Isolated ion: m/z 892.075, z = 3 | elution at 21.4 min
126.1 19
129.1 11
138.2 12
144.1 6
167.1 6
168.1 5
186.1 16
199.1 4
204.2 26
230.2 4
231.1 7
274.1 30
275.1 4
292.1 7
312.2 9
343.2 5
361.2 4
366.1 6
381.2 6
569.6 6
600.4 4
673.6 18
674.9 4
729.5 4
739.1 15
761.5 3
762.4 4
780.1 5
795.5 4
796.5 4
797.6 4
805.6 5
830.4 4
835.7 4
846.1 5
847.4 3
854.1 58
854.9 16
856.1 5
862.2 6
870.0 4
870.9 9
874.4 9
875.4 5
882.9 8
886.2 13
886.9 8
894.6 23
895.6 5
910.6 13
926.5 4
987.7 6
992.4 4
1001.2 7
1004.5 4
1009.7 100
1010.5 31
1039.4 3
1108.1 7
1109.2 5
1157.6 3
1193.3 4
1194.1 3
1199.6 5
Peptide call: EC(+57.02)AVTEKGEPTC(+57.02)LC(+57.02)IEQC(+57.02)KPHK
Assignment confidence: 90%
PTMs: carbamidomethylation on C2, carbamidomethylation on C12, carbamidomethylation on C14 and carbamidomethylation on C18; Backbone bonds with an ion: 8 of 21; Species: Homo sapiens; Precursor neutral mass: 2673.203 Da; Order taken from the database: E1-C2, T5-E9, P10-L13, E16-K19, P20-K22
Fragment annotation:
mz,ion
381.2,y3
926.5,y7
1039.4,y8
1199.6,y9
1108.1,y18++
1157.6,y19++
1193.3,y20++
361.2,b3
1004.5,b9
129.1,y1-H2O
343.2,b3-H2O
673.6,b12-NH3++
886.2,p-H2O+++

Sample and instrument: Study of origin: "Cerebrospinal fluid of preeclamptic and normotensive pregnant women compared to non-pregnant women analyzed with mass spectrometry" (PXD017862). The sample was sourced from Homo sapiens. Sample conditions: material: cerebrospinal fluid; clinical group: preeclampsia. Proteolytic enzyme: trypsin. Measurements were performed with Orbitrap Fusion Lumos as the instrument. Fragment masses are of low resolution, good to about 0.5 m/z.